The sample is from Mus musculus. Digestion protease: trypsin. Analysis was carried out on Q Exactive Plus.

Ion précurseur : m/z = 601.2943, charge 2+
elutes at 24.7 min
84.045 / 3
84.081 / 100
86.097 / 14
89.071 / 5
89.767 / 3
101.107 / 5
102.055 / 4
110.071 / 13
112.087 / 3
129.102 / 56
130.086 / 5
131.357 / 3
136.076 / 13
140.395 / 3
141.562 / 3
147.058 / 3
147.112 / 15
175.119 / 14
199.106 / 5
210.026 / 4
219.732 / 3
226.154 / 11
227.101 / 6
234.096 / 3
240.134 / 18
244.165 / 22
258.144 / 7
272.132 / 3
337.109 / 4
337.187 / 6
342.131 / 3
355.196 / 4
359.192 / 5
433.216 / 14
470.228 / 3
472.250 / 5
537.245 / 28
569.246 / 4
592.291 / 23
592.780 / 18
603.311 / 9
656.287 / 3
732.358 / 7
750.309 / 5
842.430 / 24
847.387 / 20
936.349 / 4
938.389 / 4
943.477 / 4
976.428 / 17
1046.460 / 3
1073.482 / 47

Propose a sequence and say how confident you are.
KPEDEGIGSGGR
Probability correct: 99%

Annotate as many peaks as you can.
immonium K-17 = 84.081, y11 = 1073.482, y11(2+) = 537.245, prec-18(2+) = 592.291, y9 = 847.387, prec-17(2+) = 592.780, int. IGS-18 = 240.134, y10 = 976.428, immonium L/I = 86.097, y1 = 175.119, y5 = 433.216, b2 = 226.154, y7 = 603.311, int. IGS = 258.144, y8 = 732.358, b3-18 = 337.187, int. PE = 227.101, int. PE-28 = 199.106, a1 = 101.107, b3 = 355.196, immonium E = 102.055, int. PED = 342.131, immonium E-18 = 84.045, b4 = 470.228, b6 = 656.287, immonium R-17 = 112.087, y3-17 = 272.132